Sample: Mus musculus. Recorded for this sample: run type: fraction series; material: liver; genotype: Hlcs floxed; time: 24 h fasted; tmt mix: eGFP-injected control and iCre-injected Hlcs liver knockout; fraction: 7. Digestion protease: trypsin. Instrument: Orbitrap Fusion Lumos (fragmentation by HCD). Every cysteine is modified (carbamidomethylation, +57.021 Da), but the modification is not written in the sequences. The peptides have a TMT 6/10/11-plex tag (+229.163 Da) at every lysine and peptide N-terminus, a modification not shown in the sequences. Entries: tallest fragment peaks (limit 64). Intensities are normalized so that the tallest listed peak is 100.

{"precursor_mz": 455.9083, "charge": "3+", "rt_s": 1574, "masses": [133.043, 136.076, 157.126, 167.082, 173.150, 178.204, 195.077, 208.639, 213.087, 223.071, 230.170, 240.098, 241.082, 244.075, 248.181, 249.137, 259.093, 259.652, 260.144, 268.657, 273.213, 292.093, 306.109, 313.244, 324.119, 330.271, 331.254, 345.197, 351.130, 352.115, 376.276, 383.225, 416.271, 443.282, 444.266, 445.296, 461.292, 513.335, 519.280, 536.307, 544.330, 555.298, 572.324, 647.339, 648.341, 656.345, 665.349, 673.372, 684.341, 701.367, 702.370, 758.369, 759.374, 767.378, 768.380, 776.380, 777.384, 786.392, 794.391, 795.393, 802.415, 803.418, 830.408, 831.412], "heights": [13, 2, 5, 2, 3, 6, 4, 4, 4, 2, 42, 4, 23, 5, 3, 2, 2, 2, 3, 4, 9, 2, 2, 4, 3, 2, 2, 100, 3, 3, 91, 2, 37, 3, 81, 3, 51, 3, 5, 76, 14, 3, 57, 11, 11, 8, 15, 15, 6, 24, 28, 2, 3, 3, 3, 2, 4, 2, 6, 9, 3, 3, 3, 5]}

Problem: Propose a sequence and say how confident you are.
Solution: DVQEECK - 99%

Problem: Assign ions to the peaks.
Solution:
m/z 133.043: immonium C(cam)
m/z 230.170: cleaved tag
m/z 241.082: int EE-H2O
m/z 259.093: int EE
m/z 260.144: y2-NH3++
m/z 268.657: y2++
m/z 345.197: b1
m/z 376.276: y1
m/z 416.271: a2
m/z 444.266: b2
m/z 519.280: y2-NH3
m/z 536.307: y2
m/z 544.330: a3
m/z 555.298: b3-NH3
m/z 572.324: b3
m/z 647.339: y3-H2O
m/z 665.349: y3
m/z 673.372: a4
m/z 684.341: b4-NH3
m/z 701.367: b4
m/z 776.380: y4-H2O
m/z 794.391: y4
m/z 802.415: a5
m/z 830.408: b5

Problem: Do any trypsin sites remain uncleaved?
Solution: None.